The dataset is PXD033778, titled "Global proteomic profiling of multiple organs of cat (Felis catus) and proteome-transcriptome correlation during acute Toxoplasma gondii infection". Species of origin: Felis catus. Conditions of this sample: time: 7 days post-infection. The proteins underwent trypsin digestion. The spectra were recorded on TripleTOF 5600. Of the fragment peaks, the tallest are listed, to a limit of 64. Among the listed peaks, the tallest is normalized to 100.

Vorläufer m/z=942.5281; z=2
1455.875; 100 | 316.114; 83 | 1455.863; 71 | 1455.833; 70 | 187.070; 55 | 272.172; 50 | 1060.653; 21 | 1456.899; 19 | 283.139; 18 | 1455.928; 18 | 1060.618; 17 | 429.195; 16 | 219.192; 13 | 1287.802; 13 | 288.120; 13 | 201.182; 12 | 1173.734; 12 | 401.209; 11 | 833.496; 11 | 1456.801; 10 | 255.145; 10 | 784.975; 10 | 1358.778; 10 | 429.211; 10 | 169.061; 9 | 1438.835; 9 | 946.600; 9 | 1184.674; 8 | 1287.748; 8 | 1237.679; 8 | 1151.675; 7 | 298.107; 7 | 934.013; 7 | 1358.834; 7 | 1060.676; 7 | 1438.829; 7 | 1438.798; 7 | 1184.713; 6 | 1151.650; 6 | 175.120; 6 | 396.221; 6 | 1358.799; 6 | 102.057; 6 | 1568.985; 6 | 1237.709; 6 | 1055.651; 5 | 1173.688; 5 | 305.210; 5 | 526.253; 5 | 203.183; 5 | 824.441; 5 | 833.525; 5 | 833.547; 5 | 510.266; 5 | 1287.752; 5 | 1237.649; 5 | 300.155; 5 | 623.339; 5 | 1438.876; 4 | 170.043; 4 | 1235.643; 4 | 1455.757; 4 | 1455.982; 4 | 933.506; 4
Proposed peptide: (ac)-SGELPANINIK(itraq8)EPR
Reliability: 0.99
Modified residues: acetylation on the N-terminus and an iTRAQ 8-plex tag on K11; Chemical formula: C75[13C]7H138N23[15N]O26; Precursor error: -0.2 ppm; Matched intensity: 50%; Bonds covered: 12 of 13; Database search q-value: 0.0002; From protein: Sideroflexin-1 (SFXN1, A0ABI7ZSE8); Protein positions: 17-30; Species: Felis catus
Fragment matches:
102.057 a1
169.061 b2-18
175.120 y1
187.070 b2
255.145 y2-17
272.172 y2
283.139 internal-PAN
288.120 a3
298.107 b3-18
300.155 internal-GEL
316.114 b3
401.209 y3
429.195 b4
510.266 internal-PANIN
526.253 b5
784.975 y11^2
833.525 y4
933.506 prec-18^2
934.013 prec-17^2
946.600 y5
1060.653 y6
1173.734 y7
1287.752 y8
1358.799 y9
1438.829 y10-17
1455.863 y10